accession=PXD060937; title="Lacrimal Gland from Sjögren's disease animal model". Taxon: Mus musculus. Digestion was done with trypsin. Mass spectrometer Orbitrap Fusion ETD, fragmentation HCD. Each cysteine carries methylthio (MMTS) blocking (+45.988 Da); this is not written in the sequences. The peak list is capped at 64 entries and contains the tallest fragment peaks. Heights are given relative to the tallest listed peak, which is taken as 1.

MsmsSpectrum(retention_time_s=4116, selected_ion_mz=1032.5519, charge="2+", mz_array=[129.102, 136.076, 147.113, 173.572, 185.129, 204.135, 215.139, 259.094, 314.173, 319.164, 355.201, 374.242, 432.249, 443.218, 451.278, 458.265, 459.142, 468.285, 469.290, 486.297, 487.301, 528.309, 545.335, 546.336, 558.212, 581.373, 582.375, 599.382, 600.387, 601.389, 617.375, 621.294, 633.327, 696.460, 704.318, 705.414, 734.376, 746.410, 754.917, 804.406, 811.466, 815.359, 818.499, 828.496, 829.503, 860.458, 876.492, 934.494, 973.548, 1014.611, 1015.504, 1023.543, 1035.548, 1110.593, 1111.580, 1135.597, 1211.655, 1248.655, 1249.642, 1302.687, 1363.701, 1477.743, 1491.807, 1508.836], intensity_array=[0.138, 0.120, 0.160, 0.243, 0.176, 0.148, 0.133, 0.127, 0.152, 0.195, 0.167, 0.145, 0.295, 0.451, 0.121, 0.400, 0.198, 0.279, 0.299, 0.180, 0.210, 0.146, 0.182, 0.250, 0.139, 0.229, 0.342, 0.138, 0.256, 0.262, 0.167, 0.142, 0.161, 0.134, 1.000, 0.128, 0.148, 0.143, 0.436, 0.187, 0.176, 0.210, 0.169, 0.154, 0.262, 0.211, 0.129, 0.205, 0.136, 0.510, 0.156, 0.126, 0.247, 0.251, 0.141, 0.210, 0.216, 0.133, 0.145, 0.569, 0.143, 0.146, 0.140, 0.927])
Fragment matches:
- y1, 147.11
- y3, 374.24
- y6, 633.33
- y7, 746.41
- y8, 860.46
- y9, 973.55
- y10, 1110.59
- y11, 1211.66
- y14, 1508.84
- y14 2+, 754.92
- y15 2+, 811.47
- b2, 185.13
- b3, 314.17
- b4, 443.22
- y1-H2O, 129.10
- y14-NH3, 1491.81
- precursor-H2O 2+, 1023.54
Rank 1: LAEELPSLTHLNLSGN(deam)NLK (95%)
Modified residues: deamidation on N16 | Formula: C90H150N24O31 | Calculated mass: 2063.0899 Da | Precursor error: -0.3 ppm | Share of listed intensity explained: 28% | Protein match: Acidic leucine-rich nuclear phosphoprotein 32 family member B (Anp32b, Q9EST5) | Taxon: Mus musculus | Neutral mass: 2063.089 Da